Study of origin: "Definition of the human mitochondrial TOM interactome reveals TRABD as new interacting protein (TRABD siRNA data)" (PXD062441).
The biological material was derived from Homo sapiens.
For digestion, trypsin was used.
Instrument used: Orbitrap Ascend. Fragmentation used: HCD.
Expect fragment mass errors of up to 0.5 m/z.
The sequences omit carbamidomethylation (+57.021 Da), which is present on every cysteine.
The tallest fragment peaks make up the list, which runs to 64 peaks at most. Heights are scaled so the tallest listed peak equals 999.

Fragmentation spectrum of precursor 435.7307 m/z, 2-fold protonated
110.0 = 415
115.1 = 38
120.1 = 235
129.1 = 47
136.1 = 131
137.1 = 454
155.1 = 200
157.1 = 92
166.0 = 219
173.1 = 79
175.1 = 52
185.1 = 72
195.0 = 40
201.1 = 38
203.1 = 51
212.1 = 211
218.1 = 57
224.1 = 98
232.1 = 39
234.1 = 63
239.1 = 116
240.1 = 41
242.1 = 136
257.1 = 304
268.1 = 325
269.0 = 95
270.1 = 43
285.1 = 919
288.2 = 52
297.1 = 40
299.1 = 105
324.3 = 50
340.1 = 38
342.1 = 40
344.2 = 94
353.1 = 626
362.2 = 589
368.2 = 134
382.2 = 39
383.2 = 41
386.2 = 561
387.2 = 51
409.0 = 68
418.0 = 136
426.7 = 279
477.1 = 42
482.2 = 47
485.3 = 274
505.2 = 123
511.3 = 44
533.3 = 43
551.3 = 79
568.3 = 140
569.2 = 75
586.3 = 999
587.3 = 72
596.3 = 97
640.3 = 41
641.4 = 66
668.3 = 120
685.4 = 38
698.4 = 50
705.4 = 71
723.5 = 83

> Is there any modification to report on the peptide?
Yes, record a heavy SILAC label on K8.

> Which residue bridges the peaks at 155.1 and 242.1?
It works out to 87.0, which fits serine (S) (residue mass 87.0).

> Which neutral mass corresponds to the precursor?
869.447 Da = 2 × (m/z − 1.00728).

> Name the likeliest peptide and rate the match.
FHTVSGSK[Label:13C(6)15N(2)]
Assignment confidence: high, 99%

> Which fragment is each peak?
110.0 is imm(H), 137.1 is y(1)-H2O, 155.1 is y(1), 224.1 is y(2)-H2O, 242.1 is y(2), 257.1 is a(2), 285.1 is b(2), 299.1 is y(3), 362.2 is y(7)²⁺, 368.2 is b(3)-H2O or y(4)-H2O, 386.2 is y(4), 387.2 is y(4) M+1, 426.7 is p-H2O²⁺, 485.3 is y(5) or b(4), 568.3 is y(6)-H2O, 586.3 is y(6), 587.3 is y(6) M+1, 698.4 is b(7)-H2O, 705.4 is y(7)-H2O, 723.5 is y(7)

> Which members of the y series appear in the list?
y1, y2, y3, y4, y6 and y7.